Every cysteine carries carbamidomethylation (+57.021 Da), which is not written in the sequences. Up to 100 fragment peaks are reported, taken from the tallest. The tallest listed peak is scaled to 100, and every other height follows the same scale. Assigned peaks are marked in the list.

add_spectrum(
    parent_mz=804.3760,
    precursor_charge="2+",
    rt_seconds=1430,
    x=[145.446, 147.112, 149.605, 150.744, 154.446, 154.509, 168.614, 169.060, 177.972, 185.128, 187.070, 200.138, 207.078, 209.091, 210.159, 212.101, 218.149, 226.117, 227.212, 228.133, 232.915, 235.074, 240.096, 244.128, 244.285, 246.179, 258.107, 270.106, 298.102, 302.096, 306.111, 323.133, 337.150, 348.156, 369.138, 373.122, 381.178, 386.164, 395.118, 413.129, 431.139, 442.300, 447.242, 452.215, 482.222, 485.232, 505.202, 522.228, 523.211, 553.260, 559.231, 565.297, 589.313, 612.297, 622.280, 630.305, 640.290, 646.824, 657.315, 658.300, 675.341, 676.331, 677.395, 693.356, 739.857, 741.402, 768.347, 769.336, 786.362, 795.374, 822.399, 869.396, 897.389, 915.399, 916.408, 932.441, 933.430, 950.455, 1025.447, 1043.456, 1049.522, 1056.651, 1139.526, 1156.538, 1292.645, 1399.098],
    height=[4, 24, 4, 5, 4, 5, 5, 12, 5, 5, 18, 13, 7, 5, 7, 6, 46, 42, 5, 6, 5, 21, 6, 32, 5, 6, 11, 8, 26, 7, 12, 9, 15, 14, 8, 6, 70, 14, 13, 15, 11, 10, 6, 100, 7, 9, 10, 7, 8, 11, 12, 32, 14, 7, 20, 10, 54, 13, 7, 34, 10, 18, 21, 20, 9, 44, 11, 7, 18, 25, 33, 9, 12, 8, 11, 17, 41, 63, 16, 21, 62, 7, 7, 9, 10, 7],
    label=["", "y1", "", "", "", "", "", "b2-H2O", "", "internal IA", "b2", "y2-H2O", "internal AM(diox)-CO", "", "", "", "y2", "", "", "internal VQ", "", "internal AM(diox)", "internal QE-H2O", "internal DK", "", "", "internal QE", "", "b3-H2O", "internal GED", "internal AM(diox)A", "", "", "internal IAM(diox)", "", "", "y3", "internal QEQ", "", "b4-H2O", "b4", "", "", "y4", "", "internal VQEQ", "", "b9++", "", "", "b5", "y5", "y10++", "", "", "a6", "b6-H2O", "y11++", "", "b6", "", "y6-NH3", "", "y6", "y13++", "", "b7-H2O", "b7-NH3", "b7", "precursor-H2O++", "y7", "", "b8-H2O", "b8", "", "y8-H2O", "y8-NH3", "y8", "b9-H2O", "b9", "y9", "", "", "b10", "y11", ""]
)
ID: EGEDKVQEQIAM(diox)AK [fairly high, 90%]
Molecular formula: C65H110N18O27S
Precursor error: -8.3 ppm
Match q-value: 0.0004
Protein: Acyl-CoA dehydrogenase domain protein (Fjoh_4756, A5FAM0)
Species: Flavobacterium johnsoniae
Measured neutral mass: 1606.737 Da
Residues whose order the peaks leave open: none

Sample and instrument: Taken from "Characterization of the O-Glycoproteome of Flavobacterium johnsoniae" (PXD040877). Organism of origin: Flavobacterium johnsoniae UW101. Protease used: trypsin. MS/MS acquired on Orbitrap Fusion Lumos.